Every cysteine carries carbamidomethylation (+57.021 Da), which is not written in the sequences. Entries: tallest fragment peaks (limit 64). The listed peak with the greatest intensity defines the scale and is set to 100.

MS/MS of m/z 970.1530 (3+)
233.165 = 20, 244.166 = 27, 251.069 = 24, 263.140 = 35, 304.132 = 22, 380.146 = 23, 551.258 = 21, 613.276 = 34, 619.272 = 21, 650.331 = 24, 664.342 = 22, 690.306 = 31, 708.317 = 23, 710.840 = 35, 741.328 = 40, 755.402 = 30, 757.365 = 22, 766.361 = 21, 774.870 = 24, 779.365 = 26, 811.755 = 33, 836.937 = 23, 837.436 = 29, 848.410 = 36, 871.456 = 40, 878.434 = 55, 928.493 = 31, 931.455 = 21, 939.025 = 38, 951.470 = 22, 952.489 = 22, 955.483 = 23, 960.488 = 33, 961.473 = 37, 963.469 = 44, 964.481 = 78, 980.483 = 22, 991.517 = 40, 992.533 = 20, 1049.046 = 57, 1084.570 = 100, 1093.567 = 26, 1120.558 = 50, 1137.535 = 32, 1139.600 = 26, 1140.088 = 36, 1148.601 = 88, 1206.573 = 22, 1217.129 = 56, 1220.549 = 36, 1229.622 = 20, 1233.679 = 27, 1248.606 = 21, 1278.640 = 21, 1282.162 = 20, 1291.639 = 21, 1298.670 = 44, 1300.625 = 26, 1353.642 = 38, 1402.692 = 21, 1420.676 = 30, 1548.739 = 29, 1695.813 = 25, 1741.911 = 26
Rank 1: AGAFEHQANQIANTAIQLANAGGNTNRR (prob. 60%)
Annotation:
| m/z | ion |
|---|---|
| 613.28 | b(6) |
| 741.33 | b(7) |
| 757.37 | y(7)-NH3 |
| 871.46 | y(17) 2+ |
| 931.46 | b(18)-NH3 2+ |
| 964.48 | precursor-NH3 3+ |
| 1049.05 | y(20) 2+ |
| 1084.57 | y(21) 2+ |
| 1139.60 | y(22)-H2O 2+ |
| 1140.09 | y(22)-NH3 2+ |
| 1148.60 | y(22) 2+ |
| 1217.13 | y(23) 2+ |
| 1741.91 | y(17) |

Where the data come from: Origin (species): Pocillopora acuta. Experimental condition: material: whole larvae (pool of 10); time: planula larva. enzyme=trypsin. Fragmentation: HCD; instrument: Q Exactive HF.